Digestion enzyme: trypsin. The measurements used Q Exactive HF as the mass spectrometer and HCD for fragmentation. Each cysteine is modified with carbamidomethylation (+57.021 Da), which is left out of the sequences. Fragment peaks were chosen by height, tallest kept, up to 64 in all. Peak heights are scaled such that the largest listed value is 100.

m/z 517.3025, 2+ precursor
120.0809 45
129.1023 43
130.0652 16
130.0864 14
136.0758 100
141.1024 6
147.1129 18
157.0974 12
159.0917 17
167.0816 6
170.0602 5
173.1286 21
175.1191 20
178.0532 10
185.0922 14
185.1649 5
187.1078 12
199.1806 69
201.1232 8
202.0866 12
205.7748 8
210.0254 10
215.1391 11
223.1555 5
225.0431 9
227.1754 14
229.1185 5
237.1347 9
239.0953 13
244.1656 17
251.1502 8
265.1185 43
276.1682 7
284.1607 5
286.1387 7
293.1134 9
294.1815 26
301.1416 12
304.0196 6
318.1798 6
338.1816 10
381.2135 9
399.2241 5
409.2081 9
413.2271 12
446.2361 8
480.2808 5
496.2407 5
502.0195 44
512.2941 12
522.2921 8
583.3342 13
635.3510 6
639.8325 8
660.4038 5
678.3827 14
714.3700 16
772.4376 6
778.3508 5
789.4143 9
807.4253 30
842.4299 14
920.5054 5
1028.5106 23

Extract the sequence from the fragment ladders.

The precursor's neutral mass is 1032.590 Da, given m/z 517.3025 and charge 2+.

y series, reading in from the C-terminus, initial value water plus a proton (19.018):
y1 147.1129: +128.0951 = K
y2 294.1815: +147.0686 = F
y3 409.2081: +115.0266 = D
y4 522.2921: +113.0840 = L/I
y? 678.3827: +156.0906 = a mass that would fit R, or G + V
y? 807.4253: +129.0426 = E
y? 920.5054: +113.0801 = L/I
Last y ion to MH+: 113.09 = L/I

That gives LLE[156.0906 Da]LDFK; these steps do not settle the rest. Any L could be I.

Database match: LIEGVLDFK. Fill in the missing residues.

The gap of 156.0906 is GV, calculated 156.090.
Whole peptide: calculated 1032.586 Da, measured 1032.590.

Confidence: 99%
Fragment matches: 147.1129 = y1 | 294.1815 = y2 | 409.2081 = y3 | 522.2921 = y4 | 678.3827 = y6 | 807.4253 = y7 | 920.5054 = y8 | 227.1754 = b2 | 129.1023 = y1-H2O | 130.0864 = y1-NH3 | 789.4143 = y7-H2O | 199.1806 = a2 | 286.1387 = internal EGV | 399.2241 = internal IEGV | 120.0809 = immonium F
Further peaks fit a co-eluting peptide: YEPSITVHLWQMAVHTR (4+, m/z 517.77): 175.1191 = y1 | 276.1682 = y2 | 293.1134 = b2 | 413.2271 = y3 | 512.2941 = y4 | 583.3342 = y5 | 714.3700 = y6 | 842.4299 = y7 | 1028.5106 = y8